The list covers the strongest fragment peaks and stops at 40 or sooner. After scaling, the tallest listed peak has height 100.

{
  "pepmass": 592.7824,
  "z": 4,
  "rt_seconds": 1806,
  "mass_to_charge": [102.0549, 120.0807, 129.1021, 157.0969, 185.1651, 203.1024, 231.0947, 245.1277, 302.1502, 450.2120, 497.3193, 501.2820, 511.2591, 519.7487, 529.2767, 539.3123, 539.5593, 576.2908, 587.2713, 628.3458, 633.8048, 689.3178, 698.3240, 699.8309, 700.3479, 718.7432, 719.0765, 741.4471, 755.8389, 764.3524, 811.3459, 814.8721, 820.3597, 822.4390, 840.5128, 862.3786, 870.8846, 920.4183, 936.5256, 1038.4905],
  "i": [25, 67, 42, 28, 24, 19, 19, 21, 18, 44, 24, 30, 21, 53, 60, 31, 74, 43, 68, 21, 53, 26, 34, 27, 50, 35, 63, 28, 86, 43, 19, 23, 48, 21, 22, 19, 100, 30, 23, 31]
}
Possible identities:
* VGAGPFVTEDEDISNHLHSMGR (confidence 99%)
Calculated mass: 2367.0914 Da
Share of listed intensity explained: 63%
Bond coverage: 11 of 21
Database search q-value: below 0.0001
Protein match: Adenylosuccinate synthetase (purA, B2UPQ6)
Measured neutral mass: 2367.100 Da
Peak identities:
- imm(E), 102.0549
- imm(F), 120.0807
- a2, 129.1021
- b2, 157.0969
- internal PF, 245.1277
- internal GPF, 302.1502
- y4, 450.2120
- a6, 501.2820
- y9 2+, 519.7487
- b6, 529.2767
- y10 2+, 576.2908
- y5, 587.2713
- b7, 628.3458
- y11 2+, 633.8048
- y12-H2O 2+, 689.3178
- y12 2+, 698.3240
- y13 2+, 755.8389
- y14 2+, 820.3597
- y15-NH3 2+, 862.3786
- y15 2+, 870.8846
- y16 2+, 920.4183
- y9, 1038.4905

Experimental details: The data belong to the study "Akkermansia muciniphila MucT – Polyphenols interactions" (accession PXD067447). Taxon: Akkermansia muciniphila ATCC BAA-835. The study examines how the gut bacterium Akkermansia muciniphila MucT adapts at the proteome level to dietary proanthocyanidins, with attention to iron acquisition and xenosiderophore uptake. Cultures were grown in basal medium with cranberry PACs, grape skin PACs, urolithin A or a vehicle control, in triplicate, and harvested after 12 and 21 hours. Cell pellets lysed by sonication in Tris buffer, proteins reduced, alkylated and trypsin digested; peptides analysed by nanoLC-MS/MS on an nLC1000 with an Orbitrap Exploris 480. Sample details: strain: MucT (ATCC BAA-835); material: cells; medium: basal medium; treatment: vehicle control; time: 12 h. Proteolytic enzyme: trypsin. Fragment spectra were generated by HCD and measured on Orbitrap Exploris 480.